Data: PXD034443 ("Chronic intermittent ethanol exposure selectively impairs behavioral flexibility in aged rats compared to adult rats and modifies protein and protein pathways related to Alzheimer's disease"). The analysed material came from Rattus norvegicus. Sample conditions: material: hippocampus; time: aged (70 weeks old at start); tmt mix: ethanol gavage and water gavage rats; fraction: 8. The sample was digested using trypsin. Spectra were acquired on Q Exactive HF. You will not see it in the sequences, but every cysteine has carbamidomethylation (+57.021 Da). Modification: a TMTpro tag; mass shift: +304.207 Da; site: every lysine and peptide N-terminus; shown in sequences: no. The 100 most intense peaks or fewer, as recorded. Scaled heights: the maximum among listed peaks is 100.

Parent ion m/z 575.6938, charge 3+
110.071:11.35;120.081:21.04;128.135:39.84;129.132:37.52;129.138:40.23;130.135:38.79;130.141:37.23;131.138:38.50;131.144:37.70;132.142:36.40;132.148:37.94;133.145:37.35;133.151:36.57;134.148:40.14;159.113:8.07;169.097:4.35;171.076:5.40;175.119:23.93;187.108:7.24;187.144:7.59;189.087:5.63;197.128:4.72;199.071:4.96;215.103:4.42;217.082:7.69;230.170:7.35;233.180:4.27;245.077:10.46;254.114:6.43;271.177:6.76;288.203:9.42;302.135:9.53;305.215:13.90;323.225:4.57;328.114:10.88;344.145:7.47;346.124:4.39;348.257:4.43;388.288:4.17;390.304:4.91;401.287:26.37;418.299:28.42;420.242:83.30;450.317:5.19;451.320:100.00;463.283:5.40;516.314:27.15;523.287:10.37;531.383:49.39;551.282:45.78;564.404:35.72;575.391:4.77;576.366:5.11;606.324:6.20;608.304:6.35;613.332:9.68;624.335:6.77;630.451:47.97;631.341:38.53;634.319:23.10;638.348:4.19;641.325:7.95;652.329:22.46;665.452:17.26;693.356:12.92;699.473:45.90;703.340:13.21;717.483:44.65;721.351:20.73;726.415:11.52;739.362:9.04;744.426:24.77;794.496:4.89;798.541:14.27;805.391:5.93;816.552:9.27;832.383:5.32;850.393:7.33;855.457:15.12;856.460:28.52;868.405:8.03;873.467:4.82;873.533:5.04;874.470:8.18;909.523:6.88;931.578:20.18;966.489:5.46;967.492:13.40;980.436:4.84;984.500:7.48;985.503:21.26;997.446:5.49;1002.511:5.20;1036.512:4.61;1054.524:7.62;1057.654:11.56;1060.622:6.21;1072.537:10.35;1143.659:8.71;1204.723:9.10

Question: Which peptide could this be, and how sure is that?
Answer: LIVSVDETIK, probability 0.99

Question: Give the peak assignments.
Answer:
- 128.14: reporter
- 129.13: reporter
- 129.14: reporter
- 130.14: reporter
- 130.14: reporter
- 131.14: reporter
- 131.14: reporter
- 132.14: reporter
- 132.15: reporter
- 133.15: reporter
- 133.15: reporter
- 134.15: reporter
- 302.14: internal SVD
- 305.22: tag ion
- 328.11: internal DET-H2O
- 344.15: internal VDE
- 346.12: internal DET
- 390.30: a1
- 418.30: b1
- 451.32: y1
- 531.38: b2
- 564.40: y2
- 630.45: b3
- 665.45: y3
- 699.47: b4-H2O
- 717.48: b4
- 794.50: y4
- 798.54: b5-H2O
- 816.55: b5
- 909.52: y5
- 931.58: b6
- 1060.62: b7
- 1143.66: b8-H2O

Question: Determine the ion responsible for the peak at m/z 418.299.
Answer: The peak at m/z 418.299 is the ion b1, which here means the first residue (L), charge 1+.